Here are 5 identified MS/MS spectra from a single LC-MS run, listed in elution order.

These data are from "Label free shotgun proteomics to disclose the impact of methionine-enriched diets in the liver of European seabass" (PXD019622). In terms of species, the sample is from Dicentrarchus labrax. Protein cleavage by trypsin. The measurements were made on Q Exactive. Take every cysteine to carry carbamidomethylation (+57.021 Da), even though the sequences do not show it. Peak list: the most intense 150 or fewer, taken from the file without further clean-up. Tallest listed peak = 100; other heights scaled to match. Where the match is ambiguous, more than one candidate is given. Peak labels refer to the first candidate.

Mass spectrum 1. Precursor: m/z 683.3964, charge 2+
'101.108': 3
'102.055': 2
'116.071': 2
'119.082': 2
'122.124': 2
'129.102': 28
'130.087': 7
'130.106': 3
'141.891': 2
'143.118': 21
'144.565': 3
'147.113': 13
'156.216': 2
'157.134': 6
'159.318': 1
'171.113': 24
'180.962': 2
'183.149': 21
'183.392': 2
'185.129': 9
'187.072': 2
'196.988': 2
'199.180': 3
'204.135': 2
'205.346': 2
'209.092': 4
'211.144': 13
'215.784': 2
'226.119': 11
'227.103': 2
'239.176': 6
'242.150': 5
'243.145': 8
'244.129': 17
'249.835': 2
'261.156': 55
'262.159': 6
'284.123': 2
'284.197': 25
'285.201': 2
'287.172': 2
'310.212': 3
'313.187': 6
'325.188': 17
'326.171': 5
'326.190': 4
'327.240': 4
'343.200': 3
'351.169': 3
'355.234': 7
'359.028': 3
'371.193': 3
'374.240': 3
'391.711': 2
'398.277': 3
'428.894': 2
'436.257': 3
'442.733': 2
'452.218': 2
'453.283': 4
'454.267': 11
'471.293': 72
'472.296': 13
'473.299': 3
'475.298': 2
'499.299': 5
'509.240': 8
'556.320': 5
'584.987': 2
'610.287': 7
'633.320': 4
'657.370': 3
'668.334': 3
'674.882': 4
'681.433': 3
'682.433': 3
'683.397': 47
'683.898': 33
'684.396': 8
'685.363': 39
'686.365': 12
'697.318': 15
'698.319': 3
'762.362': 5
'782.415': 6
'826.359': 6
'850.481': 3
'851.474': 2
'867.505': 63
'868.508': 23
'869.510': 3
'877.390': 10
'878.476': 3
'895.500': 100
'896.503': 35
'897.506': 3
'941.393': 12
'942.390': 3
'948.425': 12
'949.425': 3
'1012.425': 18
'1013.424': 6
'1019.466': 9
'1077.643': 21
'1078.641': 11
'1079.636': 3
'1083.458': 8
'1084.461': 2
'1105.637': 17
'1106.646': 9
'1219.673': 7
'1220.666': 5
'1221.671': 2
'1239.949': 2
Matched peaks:
m/z 147.11: y1
m/z 261.16: y2
m/z 374.24: y3
m/z 471.29: y4
m/z 681.43: y6
m/z 499.30: b4
m/z 556.32: b5
m/z 685.36: b6
m/z 782.42: b7
m/z 391.71: b7++
m/z 895.50: b8
m/z 1105.64: b10
m/z 1219.67: b11
m/z 129.10: y1-H2O
m/z 130.09: y1-NH3
m/z 243.15: y2-H2O
m/z 244.13: y2-NH3
m/z 453.28: y4-H2O
m/z 454.27: y4-NH3
m/z 668.33: b6-NH3
m/z 878.48: b8-NH3
m/z 657.37: a6
m/z 867.51: a8
m/z 1077.64: a10
m/z 674.88: precursor-NH3++
m/z 683.40: precursor++
m/z 183.15: internal-PI-CO
m/z 187.07: internal-GE
m/z 209.09: internal-EP-H2O
m/z 211.14: internal-PI
m/z 227.10: internal-EP
m/z 242.15: internal-QL
m/z 284.12: internal-GEP
m/z 325.19: internal-PIN
m/z 343.20: internal-TQL
m/z 101.11: imm. K
m/z 102.06: imm. E
m/z 130.11: y1-H2O M+1
m/z 262.16: y2 M+1
m/z 326.19: internal-PIN M+1
m/z 472.30: y4 M+1
m/z 473.30: y4 M+2
m/z 683.90: precursor++ M+1
m/z 684.40: precursor++ M+2
m/z 686.37: b6 M+1
m/z 868.51: a8 M+1
m/z 869.51: a8 M+2
m/z 896.50: b8 M+1
m/z 897.51: b8 M+2
m/z 1078.64: a10 M+1
m/z 1079.64: a10 M+2
m/z 1106.65: b10 M+1
m/z 1220.67: b11 M+1
m/z 1221.67: b11 M+2
Top candidate: RTQLGEPIPINK
Probability correct: 0.99
Modified residues: none
Molecular formula: C60H104N18O18
Precursor error: +0.5 ppm
Matched intensity: 71%
Protein match: Fumarylacetoacetase (fah, A0A8C4GL82)
Neutral mass: 1364.778 Da
Residues whose order the peaks leave open: R1-L4
Probable co-eluting peptide: GILAADESTGTM(+15.99)GK [z=2] - b2 171.11, y2 204.14, b3 284.20, y3 351.17, b4 355.23, y4 452.22, y5 509.24, y6 610.29, y7 697.32, y8 826.36, y9 941.39, y10 1012.43, y11 1083.46

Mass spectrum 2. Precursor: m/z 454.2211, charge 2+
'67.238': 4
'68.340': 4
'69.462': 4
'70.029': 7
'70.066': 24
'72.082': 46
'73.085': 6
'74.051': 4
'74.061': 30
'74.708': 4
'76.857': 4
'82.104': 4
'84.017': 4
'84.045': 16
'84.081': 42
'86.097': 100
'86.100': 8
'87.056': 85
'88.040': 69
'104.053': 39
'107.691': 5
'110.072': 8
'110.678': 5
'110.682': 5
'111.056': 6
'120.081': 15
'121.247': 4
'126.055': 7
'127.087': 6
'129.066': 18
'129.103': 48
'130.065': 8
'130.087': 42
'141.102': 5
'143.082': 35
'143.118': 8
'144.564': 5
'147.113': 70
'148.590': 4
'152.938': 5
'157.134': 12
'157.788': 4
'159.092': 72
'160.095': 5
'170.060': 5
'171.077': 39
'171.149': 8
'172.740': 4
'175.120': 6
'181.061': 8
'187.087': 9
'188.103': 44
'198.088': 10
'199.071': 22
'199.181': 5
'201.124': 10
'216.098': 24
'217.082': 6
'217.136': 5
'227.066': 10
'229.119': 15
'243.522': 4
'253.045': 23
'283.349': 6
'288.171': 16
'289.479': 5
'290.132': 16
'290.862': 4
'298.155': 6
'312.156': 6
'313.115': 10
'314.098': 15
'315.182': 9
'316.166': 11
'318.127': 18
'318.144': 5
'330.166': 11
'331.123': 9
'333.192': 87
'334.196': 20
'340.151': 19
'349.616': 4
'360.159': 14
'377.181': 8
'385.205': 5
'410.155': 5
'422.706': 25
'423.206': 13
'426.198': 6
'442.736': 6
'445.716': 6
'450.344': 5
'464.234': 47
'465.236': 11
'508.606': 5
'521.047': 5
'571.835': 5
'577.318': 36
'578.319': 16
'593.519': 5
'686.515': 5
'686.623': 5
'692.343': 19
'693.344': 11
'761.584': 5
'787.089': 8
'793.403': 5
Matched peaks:
m/z 147.11: y1
m/z 333.19: y2
m/z 464.23: y3
m/z 577.32: y4
m/z 692.34: y5
m/z 216.10: b2
m/z 331.12: b3
m/z 129.10: y1-H2O
m/z 130.09: y1-NH3
m/z 315.18: y2-H2O
m/z 316.17: y2-NH3
m/z 198.09: b2-H2O
m/z 199.07: b2-NH3
m/z 313.12: b3-H2O
m/z 314.10: b3-NH3
m/z 426.20: b4-H2O
m/z 87.06: a1
m/z 188.10: a2
m/z 201.12: internal-DL-CO
m/z 217.08: internal-TD
m/z 229.12: internal-DL
m/z 290.13: internal-MW-CO
m/z 312.16: internal-TDL-H2O
m/z 318.13: internal-MW
m/z 330.17: internal-TDL
m/z 360.16: internal-DLM
m/z 74.06: imm. T
m/z 84.08: imm. K-NH3
m/z 86.10: imm. L/I
m/z 88.04: imm. D
m/z 104.05: imm. M
m/z 159.09: imm. W
m/z 160.10: imm. W M+1
m/z 334.20: y2 M+1
m/z 465.24: y3 M+1
m/z 578.32: y4 M+1
m/z 693.34: y5 M+1
Top candidate: NTDLMWK
Probability correct: 0.99
Modified residues: none
Molecular formula: C40H62N10O12S
Precursor error: +0.8 ppm
Matched intensity: 64%
Protein match: Dihydropteridine reductase (A0A8C4FEM5)
Neutral mass: 906.428 Da
Residues whose order the peaks leave open: N1-T2

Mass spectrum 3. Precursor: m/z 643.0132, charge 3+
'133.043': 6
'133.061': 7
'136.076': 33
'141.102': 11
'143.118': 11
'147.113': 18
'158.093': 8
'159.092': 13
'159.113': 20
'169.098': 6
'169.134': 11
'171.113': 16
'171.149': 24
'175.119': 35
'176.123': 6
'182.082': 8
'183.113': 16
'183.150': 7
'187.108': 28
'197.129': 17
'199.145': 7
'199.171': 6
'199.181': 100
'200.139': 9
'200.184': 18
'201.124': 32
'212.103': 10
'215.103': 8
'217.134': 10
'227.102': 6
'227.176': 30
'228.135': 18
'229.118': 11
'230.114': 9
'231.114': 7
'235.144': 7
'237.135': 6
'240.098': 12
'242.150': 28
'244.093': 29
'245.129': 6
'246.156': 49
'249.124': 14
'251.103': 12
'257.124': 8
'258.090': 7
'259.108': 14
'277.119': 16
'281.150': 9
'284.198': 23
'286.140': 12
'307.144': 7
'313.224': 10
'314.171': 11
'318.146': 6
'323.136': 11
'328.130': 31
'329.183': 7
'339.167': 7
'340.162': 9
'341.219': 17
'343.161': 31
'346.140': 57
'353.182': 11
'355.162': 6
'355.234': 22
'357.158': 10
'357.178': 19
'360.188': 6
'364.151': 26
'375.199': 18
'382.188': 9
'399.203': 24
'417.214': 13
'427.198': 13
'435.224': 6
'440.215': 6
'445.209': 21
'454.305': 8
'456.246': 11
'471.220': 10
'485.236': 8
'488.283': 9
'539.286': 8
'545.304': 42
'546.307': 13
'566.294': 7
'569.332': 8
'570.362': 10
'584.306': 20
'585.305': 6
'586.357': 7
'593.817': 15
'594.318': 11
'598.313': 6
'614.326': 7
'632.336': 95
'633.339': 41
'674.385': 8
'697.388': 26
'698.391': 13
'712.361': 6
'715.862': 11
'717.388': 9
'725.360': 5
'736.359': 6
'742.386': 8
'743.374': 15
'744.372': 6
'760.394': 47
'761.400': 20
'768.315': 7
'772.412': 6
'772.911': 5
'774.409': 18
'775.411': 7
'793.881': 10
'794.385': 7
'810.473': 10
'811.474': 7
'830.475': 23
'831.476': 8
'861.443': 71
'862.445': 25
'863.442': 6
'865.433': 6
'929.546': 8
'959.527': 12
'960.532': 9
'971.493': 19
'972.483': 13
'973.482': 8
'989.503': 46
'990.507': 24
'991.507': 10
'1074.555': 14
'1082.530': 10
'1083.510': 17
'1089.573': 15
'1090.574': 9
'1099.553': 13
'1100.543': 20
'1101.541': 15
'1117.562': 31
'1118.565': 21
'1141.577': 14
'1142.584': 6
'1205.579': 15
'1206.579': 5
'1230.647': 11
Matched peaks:
m/z 175.12: y1
m/z 246.16: y2
m/z 375.20: y3
m/z 488.28: y4
m/z 545.30: y5
m/z 632.34: y6
m/z 760.39: y7
m/z 861.44: y8
m/z 989.50: y9
m/z 1117.56: y10
m/z 1230.65: y11
m/z 227.18: b2
m/z 284.20: b3
m/z 355.23: b4
m/z 454.31: b5
m/z 569.33: b6
m/z 697.39: b7
m/z 810.47: b8
m/z 158.09: y1-NH3
m/z 614.33: y6-H2O
m/z 742.39: y7-H2O
m/z 743.37: y7-NH3
m/z 971.49: y9-H2O
m/z 972.48: y9-NH3
m/z 1099.55: y10-H2O
m/z 1100.54: y10-NH3
m/z 199.18: a2
m/z 143.12: internal-IG-CO
m/z 171.11: internal-IG
m/z 187.11: internal-VD-CO
m/z 212.10: internal-QT-H2O
m/z 215.10: internal-VD
m/z 228.14: internal-GAV
m/z 230.11: internal-QT
m/z 242.15: internal-QI
m/z 244.09: internal-DQ
m/z 257.12: internal-QQ
m/z 286.14: internal-AVD
m/z 314.17: internal-LEA
m/z 341.22: internal-IGAV
m/z 343.16: internal-VDQ
m/z 357.18: internal-DQI
m/z 456.25: internal-VDQI
m/z 485.24: internal-DQIQ
m/z 176.12: y1 M+1
m/z 200.18: a2 M+1
m/z 546.31: y5 M+1
m/z 633.34: y6 M+1
m/z 698.39: b7 M+1
m/z 744.37: y7-NH3 M+1
m/z 761.40: y7 M+1
m/z 811.47: b8 M+1
m/z 862.45: y8 M+1
m/z 863.44: y8 M+2
m/z 973.48: y9-NH3 M+1
m/z 990.51: y9 M+1
m/z 991.51: y9 M+2
m/z 1101.54: y10-NH3 M+1
m/z 1118.57: y10 M+1
Top candidate: IIGAVDQIQQTQSGLEAR
Probability correct: 0.99
Modified residues: none
Molecular formula: C81H139N25O29
Precursor error: +0.4 ppm
Matched intensity: 55%
Protein match: Caveolae associated protein 1 (LOC127373069, A0A8C4DUK3)
Neutral mass: 1926.018 Da
Residues whose order the peaks leave open: none

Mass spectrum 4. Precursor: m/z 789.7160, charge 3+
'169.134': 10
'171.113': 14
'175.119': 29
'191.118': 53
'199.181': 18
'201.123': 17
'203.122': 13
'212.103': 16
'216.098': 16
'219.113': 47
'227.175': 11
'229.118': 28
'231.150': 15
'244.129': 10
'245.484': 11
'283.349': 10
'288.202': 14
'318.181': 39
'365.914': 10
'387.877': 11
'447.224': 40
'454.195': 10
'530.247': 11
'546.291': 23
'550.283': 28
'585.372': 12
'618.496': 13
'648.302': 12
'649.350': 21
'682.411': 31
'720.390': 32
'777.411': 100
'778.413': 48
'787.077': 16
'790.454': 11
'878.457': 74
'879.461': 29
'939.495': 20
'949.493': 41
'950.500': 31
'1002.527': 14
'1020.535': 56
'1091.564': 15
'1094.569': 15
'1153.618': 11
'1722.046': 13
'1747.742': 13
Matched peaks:
m/z 175.12: y1
m/z 288.20: y2
m/z 550.28: y4
m/z 649.35: y5
m/z 720.39: y6
m/z 777.41: y7
m/z 878.46: y8
m/z 949.49: y9
m/z 1020.54: y10
m/z 1091.56: y11
m/z 219.11: b2
m/z 318.18: b3
m/z 447.22: b4
m/z 546.29: b5
m/z 1002.53: y10-H2O
m/z 191.12: a2
m/z 171.11: internal-AV
m/z 201.12: internal-VE-CO
m/z 229.12: internal-VE
m/z 244.13: internal-AAT
m/z 778.41: y7 M+1
m/z 879.46: y8 M+1
m/z 950.50: y9 M+1
Top candidate: AFVEVNEEGTEAAAATGAVMMLR
Probability correct: 0.99
Modified residues: none
Molecular formula: C100H163N27O35S2
Precursor error: +0.6 ppm
Matched intensity: 71%
Neutral mass: 2366.126 Da
Residues whose order the peaks leave open: A1-F2, N6-A12

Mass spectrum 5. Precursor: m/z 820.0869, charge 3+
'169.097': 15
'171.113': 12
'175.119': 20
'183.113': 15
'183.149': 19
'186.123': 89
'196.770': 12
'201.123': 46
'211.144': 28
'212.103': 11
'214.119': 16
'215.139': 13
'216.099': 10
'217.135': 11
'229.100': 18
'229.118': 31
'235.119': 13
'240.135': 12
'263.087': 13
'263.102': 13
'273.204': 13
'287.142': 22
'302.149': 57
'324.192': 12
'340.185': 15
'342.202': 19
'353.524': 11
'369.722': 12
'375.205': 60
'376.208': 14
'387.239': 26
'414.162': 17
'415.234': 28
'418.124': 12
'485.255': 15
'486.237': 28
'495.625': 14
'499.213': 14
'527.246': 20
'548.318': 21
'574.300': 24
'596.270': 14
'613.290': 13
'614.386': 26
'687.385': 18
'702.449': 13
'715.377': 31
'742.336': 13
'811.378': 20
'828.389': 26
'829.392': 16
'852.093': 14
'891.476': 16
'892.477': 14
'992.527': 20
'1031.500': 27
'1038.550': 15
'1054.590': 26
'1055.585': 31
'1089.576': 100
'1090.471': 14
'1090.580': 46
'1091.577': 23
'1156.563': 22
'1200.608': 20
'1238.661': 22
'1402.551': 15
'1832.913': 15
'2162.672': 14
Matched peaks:
m/z 375.21: y3
m/z 574.30: y5
m/z 687.39: y6
m/z 891.48: y8
m/z 992.53: y9
m/z 1089.58: y10
m/z 214.12: b2
m/z 485.26: y4-H2O
m/z 486.24: y4-NH3
m/z 1200.61: y11-NH3
m/z 186.12: a2
m/z 302.15: internal-PGF
m/z 414.16: internal-PSND
m/z 415.23: internal-PGFL
m/z 527.25: internal-PSNDL
m/z 376.21: y3 M+1
m/z 892.48: y8 M+1
m/z 1090.58: y10 M+1
m/z 1091.58: y10 M+2
Top candidate: NVPGFLPSNDLSQPTGFLAQPMK
Probability correct: 0.90
Modified residues: none
Molecular formula: C111H172N28O33S
Precursor error: +1.1 ppm
Matched intensity: 41%
Neutral mass: 2457.239 Da
Residues whose order the peaks leave open: N1-V2, P3-Q13, G16-F17, A19-Q20, P21-K23